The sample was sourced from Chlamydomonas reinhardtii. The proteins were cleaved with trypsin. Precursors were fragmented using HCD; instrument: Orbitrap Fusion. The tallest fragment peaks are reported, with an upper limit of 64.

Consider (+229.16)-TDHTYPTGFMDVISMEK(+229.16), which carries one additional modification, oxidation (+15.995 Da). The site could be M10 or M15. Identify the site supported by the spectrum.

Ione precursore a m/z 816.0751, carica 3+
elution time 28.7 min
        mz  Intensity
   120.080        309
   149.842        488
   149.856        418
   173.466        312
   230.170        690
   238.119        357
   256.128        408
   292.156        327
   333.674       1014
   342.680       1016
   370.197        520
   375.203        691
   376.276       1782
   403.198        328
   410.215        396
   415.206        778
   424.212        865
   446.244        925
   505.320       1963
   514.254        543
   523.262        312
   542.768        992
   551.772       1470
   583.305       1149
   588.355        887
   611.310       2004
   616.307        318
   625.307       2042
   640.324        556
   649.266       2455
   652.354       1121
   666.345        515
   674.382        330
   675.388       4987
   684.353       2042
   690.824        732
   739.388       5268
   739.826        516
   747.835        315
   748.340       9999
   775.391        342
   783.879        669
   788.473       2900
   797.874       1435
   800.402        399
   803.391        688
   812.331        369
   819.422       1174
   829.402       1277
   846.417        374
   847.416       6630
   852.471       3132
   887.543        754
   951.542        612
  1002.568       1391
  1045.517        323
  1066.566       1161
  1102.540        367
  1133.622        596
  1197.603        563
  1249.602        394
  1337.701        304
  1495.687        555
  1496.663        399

The location is M15: (+229.16)-TDHTYPTGFMDVISM(+15.99)EK(+229.16). Localization to M15 is in line with y4+ at 739.388, b11++ at 748.340 and y5+ at 852.471; localization to M10 is not.

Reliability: very strong, 99%
Interpreted peaks:
Imm-F 120.080
intact tag 230.170
int. PTG-H2O 238.119
int. PTG 256.128
b3++ 292.156
b4-H2O++ 333.674
b4++ 342.680
y4++ 370.197
y1+ 376.276
int. PTGF 403.198
b5-H2O++ 415.206
b5++ 424.212
b2+ 446.244
y2+ 505.320
b7-H2O++ 514.254
b7++ 523.262
b8-H2O++ 542.768
b8++ 551.772
b3+ 583.305
y3-CH4SO+ 588.355
b9-H2O++ 616.307
b9++ 625.307
int. PTGFMD 649.266
y3+ 652.354
b4-H2O+ 666.345
y4-CH4SO+ 675.388
b4+ 684.353
b10++ 690.824
y4+ 739.388
b11++ 748.340
y5-CH4SO+ 788.473
b12++ 797.874
y12++ 800.402
a5+ 819.422
b5-H2O+ 829.402
b5+ 847.416
y5+ 852.471
y6-CH4SO+ 887.543
y6+ 951.542
y7-CH4SO+ 1002.568
b7+ 1045.517
y7+ 1066.566
b8+ 1102.540
y8+ 1197.603
b9+ 1249.602
y10-CH4SO+ 1337.701
b11+ 1495.687